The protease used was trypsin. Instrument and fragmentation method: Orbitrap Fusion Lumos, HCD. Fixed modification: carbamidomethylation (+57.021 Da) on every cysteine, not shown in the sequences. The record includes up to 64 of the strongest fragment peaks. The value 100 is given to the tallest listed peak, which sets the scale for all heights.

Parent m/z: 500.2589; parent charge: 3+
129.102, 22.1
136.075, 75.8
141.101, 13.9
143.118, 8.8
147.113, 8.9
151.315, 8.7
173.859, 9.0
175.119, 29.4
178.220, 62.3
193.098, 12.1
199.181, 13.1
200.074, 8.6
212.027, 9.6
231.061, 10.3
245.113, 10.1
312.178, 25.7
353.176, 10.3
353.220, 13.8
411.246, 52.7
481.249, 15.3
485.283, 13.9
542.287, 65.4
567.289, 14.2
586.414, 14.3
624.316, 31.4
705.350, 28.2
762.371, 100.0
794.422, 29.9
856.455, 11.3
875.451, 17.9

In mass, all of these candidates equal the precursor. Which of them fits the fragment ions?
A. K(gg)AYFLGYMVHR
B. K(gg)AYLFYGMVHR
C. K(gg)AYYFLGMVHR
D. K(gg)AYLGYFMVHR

A - K(gg)AYFLGYMVHR.

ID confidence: high, 99%
Interpreted peaks:
- 136.075: Imm-Y
- 175.119: y_1
- 312.178: y_2
- 353.176: y_5^2
- 411.246: y_3
- 542.287: y_4
- 624.316: b_4
- 705.350: y_5
- 762.371: y_6
- 794.422: b_6
- 875.451: y_7